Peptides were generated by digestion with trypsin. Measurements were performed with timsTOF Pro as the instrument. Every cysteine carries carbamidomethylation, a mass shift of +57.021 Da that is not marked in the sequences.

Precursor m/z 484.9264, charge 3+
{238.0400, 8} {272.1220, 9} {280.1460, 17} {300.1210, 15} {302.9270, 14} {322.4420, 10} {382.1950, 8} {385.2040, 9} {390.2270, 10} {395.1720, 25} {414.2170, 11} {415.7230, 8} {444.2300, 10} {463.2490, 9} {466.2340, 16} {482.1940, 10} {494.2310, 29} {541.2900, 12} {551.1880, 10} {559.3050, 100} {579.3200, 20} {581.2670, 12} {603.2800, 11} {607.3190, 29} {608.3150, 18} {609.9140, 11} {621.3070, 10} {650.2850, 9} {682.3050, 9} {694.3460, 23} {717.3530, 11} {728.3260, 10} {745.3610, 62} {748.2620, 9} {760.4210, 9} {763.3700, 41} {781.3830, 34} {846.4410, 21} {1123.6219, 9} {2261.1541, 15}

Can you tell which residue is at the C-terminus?
Lysine [K].

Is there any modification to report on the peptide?
No modifications to list.

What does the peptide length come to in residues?
The peptide is 14 residues long.

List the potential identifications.
AAHDVLSSIPDSLK
ID confidence: 99%

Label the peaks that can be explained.
y5: 559.31
y8 +SSI: 846.44
b3 +AAH: 280.15
b4 +D: 395.17
b5 +V: 494.23
b6 +L: 607.32
b7 +S: 694.35
b8 +S: 781.38
y5-18: 541.29
b8-18: 763.37
b8-18^2: 382.20
a6: 579.32
int SSIP: 385.20

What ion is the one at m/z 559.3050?
The ion y5 gives the peak at m/z 559.3050; it corresponds to the last 5 residues (PDSLK), charge 1+.

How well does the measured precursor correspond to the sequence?
The error is -3.2 ppm relative to the theoretical m/z of 484.9279.

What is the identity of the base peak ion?
m/z 559.3050 is y5: the last 5 residues (PDSLK), charge 1+.